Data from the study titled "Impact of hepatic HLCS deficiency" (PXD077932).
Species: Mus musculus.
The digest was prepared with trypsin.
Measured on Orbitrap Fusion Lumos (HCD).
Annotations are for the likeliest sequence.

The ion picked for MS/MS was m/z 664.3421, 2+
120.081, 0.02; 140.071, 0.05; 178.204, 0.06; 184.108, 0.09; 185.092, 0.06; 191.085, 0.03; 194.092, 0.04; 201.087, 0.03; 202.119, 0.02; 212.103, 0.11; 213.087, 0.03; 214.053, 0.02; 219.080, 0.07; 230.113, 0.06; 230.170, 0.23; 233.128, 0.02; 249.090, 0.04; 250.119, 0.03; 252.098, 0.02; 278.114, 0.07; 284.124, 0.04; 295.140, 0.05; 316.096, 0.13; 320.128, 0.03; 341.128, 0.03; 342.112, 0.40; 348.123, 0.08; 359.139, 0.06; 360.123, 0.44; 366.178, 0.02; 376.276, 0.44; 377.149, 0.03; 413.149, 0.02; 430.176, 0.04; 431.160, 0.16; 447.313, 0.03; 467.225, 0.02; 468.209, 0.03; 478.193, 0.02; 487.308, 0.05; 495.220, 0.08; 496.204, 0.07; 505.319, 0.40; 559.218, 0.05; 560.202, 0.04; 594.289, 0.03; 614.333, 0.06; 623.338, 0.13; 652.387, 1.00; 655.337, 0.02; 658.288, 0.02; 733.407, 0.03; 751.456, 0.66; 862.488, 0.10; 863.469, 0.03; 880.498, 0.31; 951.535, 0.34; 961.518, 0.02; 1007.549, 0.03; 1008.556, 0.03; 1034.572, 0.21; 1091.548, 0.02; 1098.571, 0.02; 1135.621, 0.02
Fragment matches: 376.276 -> y1, 505.319 -> y2, 652.387 -> y3, 751.456 -> y4, 880.498 -> y5, 951.535 -> y6, 1098.571 -> y7, 230.113 -> b2, 377.149 -> b3, 487.308 -> y2-H2O, 862.488 -> y5-H2O, 863.469 -> y5-NH3, 1034.572 -> y7-CH4SO, 1135.621 -> y8-CH4SO, 212.103 -> b2-H2O, 213.087 -> b2-NH3, 359.139 -> b3-H2O, 360.123 -> b3-NH3, 430.176 -> b4-H2O, 431.160 -> b4-NH3, 559.218 -> b5-H2O, 560.202 -> b5-NH3, 658.288 -> b6-H2O, 202.119 -> a2, 655.337 -> parent-H2O++, 191.085 -> int M(ox)A-CO, 201.087 -> int AE, 219.080 -> int M(ox)A, 249.090 -> int TM(ox), 320.128 -> int TM(ox)A, 348.123 -> int M(ox)AE, 120.081 -> immonium F, 230.170 -> cleaved tag
Possible identities:
  QTM(ox)AEVFEK(tmt): near certain
PTMs: oxidation on M3 and a TMT 6/10/11-plex tag on K9
Elemental formula: C55[13C]4H95N12[15N]O19S
Theoretical neutral mass: 1326.6692 Da
Precursor error: +0.3 ppm
Matched intensity: 75%
Bond coverage: 7 of 8
Measured neutral mass: 1326.670 Da
Order taken from the database: Q1-T2